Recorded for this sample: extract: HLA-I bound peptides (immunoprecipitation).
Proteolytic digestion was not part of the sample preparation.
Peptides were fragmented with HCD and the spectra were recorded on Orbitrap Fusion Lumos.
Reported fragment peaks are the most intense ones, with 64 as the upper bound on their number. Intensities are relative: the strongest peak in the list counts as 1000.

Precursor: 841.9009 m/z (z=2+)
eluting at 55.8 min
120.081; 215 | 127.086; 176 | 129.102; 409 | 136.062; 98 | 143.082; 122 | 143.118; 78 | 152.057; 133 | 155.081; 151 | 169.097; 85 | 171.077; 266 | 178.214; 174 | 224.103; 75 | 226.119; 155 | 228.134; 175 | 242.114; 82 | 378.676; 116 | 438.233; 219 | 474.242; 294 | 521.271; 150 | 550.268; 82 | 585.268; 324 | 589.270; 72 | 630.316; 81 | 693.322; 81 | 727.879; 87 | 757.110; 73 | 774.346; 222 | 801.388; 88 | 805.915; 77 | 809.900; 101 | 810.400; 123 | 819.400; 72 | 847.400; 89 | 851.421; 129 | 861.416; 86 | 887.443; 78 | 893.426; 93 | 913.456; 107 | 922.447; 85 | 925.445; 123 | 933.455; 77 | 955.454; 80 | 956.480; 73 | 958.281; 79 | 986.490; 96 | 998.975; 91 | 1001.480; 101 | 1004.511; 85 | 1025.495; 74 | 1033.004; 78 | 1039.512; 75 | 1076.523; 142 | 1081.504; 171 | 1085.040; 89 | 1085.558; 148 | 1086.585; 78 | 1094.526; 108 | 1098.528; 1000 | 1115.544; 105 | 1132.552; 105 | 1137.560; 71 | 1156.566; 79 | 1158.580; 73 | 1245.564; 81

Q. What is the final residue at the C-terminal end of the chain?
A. G = glycine.

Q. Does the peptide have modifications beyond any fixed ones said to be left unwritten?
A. Yes. The peptide carries the following: cyclisation to pyroglutamate on the N-terminus and oxidation on M5.

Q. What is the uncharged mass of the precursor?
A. It is 1681.787 Da, since (m/z − 1.00728) × 2 gives that value.

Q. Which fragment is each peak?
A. 378.676 y(7)-H2O^2, 438.233 b(4), 474.242 y(4), 521.271 b(5)-CH4SO, 585.268 b(5), 589.270 y(5), 774.346 y(7), 809.900 parent-CH4SO^2, 810.400 parent-CH4SO^2 isotope, 887.443 y(8), 1001.480 y(9), 1076.523 b(10)-H2O, 1081.504 y(10)-NH3, 1094.526 b(10), 1098.528 y(10), 1245.564 y(11)

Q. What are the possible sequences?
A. [-17.0265]-QVLNM[+15.9949]PNLNADQRNG
Match confidence: almost certain, 99%

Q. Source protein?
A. Immunoglobulin G-binding protein A (spa, P38507, Staphylococcus aureus), residues 49 to 63.

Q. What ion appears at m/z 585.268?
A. mz=585.268; ion=b(5); description=the first 5 residues (QVLNM), charge 1+

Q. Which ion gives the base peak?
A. Peak at m/z 1098.528, assigned y(10): the last 10 residues (PNLNADQRNG), charge 1+.

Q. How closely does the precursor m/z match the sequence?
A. m/z (calc) = 841.8994; error = +1.8 ppm.